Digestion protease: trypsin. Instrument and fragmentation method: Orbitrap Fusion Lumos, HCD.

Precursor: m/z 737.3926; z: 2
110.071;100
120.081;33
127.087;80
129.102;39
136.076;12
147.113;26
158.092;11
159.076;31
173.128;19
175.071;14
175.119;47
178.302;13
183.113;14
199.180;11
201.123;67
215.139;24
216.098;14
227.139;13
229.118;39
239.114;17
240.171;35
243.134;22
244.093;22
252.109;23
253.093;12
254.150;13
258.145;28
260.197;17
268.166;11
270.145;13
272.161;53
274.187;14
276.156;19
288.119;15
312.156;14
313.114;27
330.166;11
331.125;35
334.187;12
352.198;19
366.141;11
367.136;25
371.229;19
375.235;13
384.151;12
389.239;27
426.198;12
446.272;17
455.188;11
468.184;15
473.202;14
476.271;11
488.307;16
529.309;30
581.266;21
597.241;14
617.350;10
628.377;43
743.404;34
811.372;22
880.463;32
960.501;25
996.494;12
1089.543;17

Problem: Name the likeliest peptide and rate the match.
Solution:
* TGLLEGGASAEVELK 0.99

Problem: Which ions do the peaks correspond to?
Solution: 129.10 = y1-H2O, 147.11 = y1, 159.08 = b2, 254.15 = b3-H2O, 260.20 = y2, 272.16 = b3, 371.23 = y3-H2O, 389.24 = y3, 488.31 = y4, 617.35 = y5, 960.50 = y10, 1089.54 = y11

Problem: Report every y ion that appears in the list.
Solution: y1, y2, y3, y4, y5, y10 and y11.

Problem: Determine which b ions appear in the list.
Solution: b2 and b3.

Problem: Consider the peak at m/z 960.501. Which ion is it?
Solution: The signal at m/z 960.501 corresponds to y10, namely the last 10 residues (GGASAEVELK), charge 1+.